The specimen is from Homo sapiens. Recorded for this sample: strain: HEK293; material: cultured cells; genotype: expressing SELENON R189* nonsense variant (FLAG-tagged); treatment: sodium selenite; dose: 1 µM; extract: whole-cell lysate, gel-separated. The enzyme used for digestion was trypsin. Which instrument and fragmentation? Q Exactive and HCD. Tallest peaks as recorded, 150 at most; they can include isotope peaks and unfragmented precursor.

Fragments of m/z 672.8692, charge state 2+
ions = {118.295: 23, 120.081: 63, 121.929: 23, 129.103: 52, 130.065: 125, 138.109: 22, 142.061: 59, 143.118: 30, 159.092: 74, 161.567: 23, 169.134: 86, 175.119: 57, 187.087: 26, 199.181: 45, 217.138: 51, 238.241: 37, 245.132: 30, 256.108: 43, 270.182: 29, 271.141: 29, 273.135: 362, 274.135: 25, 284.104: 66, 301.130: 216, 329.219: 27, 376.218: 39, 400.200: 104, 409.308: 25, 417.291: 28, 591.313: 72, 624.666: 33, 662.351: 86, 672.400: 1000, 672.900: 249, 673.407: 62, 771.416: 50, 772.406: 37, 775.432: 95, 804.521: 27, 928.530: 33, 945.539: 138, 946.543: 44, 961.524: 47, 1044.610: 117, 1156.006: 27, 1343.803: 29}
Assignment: NWVGILATNTQK (prob. 99%)
Calculated monoisotopic mass: 1343.7197 Da; Precursor error: +3.0 ppm; Intensity explained: 38%; Cleavages seen: 6 of 11; From protein: Interferon-induced GTP-binding protein Mx2 (MX2, P20592); Protein positions: 460-471; Species: Homo sapiens; Neutral mass: 1343.724 Da; Stretches of unproven order: N1-W2, G4-I5, T8-N9, T10-K12
Peak identities: 129.103 y(1)-H2O, 159.092 Imm-W, 270.182 VGI internal, 273.135 a(2), 274.135 a(2) 13C, 284.104 b(2)-NH3, 301.130 b(2), 376.218 y(3), 400.200 b(3), 591.313 y(5), 662.351 y(6), 775.432 y(7), 945.539 y(9), 946.543 y(9) 13C, 1044.610 y(10)